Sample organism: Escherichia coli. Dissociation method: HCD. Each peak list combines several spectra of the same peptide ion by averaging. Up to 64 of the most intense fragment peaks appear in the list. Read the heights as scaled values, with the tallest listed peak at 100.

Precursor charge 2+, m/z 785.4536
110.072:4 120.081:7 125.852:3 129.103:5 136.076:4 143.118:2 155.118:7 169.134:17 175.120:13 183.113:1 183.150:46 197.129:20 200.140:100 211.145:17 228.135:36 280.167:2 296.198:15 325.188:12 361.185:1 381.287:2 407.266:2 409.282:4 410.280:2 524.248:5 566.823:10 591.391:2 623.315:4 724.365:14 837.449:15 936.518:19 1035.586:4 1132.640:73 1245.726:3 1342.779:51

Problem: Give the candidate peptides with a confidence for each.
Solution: [+57.0215]-GLPIPVVITVYADR (confident)

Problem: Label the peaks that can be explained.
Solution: imm(Y) 136.08, int. PV-CO 169.13, y(1) 175.12, int. LP-CO 183.15, int. PV 197.13, a(2) 200.14, int. LP 211.15, b(2) 228.14, int. PVV 296.20, b(3) 325.19, y(3) 361.19, int. PIPV 407.27, int. IPVV 409.28, int. IPVV isotope 410.28, y(4) 524.25, y(10)++ 566.82, y(5) 623.32, y(6) 724.37, y(7) 837.45, y(8) 936.52, y(9) 1035.59, y(10) 1132.64, y(11) 1245.73, y(12) 1342.78

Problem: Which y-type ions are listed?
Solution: y1, y3, y4, y5, y6, y7, y8, y9, y10, y11 and y12.

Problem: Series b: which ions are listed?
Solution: b2 and b3.